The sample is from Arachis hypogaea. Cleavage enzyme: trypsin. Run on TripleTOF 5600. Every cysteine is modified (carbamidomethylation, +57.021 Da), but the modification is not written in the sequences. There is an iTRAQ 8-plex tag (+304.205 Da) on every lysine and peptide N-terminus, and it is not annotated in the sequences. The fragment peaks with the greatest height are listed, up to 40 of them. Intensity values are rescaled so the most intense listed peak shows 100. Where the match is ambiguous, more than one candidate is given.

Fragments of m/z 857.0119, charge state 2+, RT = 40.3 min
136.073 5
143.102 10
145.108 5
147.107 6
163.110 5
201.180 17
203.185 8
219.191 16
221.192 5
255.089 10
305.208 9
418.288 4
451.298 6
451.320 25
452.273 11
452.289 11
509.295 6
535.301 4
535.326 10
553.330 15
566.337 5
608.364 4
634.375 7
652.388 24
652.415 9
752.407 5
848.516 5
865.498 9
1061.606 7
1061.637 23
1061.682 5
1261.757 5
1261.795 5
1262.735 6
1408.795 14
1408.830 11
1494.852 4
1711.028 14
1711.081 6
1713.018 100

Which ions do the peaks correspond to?
mz,ion
451.320,y_1 +K
566.337,y_2 +D
865.498,y_4 +LW
1061.637,y_6 +PV
1261.757,y_8 +TV
452.289,b_1 +F
553.330,b_2 +T
652.388,b_3 +V
848.516,b_5 +PV
535.326,b_2-H2O
634.375,b_3-H2O
1713.018,prec

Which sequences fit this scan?
1. FTVPVLWDK | confident

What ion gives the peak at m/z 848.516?
That peak, m/z 848.516, is b_5: the first 5 residues (FTVPV), charge 1+.

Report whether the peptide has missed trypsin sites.
No.